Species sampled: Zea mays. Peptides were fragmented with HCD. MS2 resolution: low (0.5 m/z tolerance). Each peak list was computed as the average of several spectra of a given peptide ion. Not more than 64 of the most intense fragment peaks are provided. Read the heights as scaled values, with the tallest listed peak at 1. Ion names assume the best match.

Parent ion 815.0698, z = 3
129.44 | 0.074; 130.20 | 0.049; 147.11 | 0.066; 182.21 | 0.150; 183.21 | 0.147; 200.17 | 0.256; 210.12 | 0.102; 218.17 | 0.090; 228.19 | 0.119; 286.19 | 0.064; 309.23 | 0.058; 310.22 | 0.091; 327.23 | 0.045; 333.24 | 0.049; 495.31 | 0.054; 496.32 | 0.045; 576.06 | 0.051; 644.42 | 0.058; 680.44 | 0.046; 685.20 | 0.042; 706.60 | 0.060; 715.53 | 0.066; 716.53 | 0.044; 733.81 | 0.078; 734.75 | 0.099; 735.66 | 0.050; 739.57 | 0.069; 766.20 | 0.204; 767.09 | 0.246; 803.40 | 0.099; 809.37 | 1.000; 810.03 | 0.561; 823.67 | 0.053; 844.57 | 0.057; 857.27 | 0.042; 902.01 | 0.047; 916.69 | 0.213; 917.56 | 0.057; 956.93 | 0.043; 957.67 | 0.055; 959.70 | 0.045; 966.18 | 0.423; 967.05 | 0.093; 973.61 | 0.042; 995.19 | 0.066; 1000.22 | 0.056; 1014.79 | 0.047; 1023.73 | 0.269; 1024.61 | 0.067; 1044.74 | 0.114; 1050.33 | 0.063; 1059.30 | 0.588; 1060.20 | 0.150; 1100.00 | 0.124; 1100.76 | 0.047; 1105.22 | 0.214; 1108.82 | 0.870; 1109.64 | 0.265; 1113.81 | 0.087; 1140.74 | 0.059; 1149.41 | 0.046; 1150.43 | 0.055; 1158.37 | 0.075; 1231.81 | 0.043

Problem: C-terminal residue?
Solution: Lysine, K.

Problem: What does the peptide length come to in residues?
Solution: Its length is 21 residues.

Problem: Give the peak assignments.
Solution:
  147.11 y1
  200.17 a2 or y2-H2O
  210.12 b2-H2O
  218.17 y2
  228.19 b2
  310.22 b3-NH3
  327.23 b3
  495.31 b5-H2O
  715.53 y6
  809.37 parent-H2O³⁺
  823.67 y13²⁺
  844.57 y7
  916.69 y15²⁺
  966.18 y16²⁺
  973.61 y8
  1023.73 y17²⁺
  1059.30 y18²⁺
  1100.00 y19-NH3²⁺ or y19-H2O²⁺
  1108.82 y19²⁺
  1113.81 b19²⁺
  1158.37 y20²⁺
  1231.81 y10

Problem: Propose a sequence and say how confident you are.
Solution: QVVADVGEREEEEEEVRLEAK - 99%

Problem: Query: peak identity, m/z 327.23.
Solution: mz=327.23; ion=b3; description=the first 3 residues (QVV), charge 1+

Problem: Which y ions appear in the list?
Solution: y1, y2, y6, y7, y8, y10, y13, y15, y16, y17, y18, y19 and y20.

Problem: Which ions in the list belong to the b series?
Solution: b2, b3 and b19.

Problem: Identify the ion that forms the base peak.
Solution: The peak at m/z 809.37 is assigned to parent-H2O³⁺, which represents the whole peptide after loss of water.